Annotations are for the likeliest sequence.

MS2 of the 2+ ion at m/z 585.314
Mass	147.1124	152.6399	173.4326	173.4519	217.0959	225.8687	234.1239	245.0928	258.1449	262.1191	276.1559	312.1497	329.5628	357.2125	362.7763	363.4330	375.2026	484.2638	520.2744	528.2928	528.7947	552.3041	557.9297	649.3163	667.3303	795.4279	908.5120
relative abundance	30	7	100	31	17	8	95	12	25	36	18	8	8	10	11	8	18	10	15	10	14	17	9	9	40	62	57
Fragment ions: {"147.1124": "y1", "276.1559": "y2", "552.3041": "y4", "667.3303": "y5", "795.4279": "y6", "908.5120": "y7", "528.2928": "y8^2+", "262.1191": "b2", "375.2026": "b3", "258.1449": "y2-18", "649.3163": "y5-18", "245.0928": "b2-17", "234.1239": "a2", "357.2125": "internal LKD", "520.2744": "internal LKDY"}
Top hit: NFLKDYLEK
Probability correct: 99%
Lower-ranked matches: none
Chemical formula: C55H84N12O16
Matched intensity: 66%
Backbone bonds with an ion: 7 of 8
Taxon: Clostridioides difficile
Residues whose order the peaks leave open: Y6-L7

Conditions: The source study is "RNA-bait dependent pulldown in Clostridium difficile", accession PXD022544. Taxonomy: Clostridioides difficile 630. Experimental condition: strain: 630; material: cell lysate; extract: RNA-bait pull-down eluate (streptavidin beads). Proteins were cut into peptides with trypsin. The peptide ions were fragmented by HCD; the mass spectrometer was Orbitrap Fusion.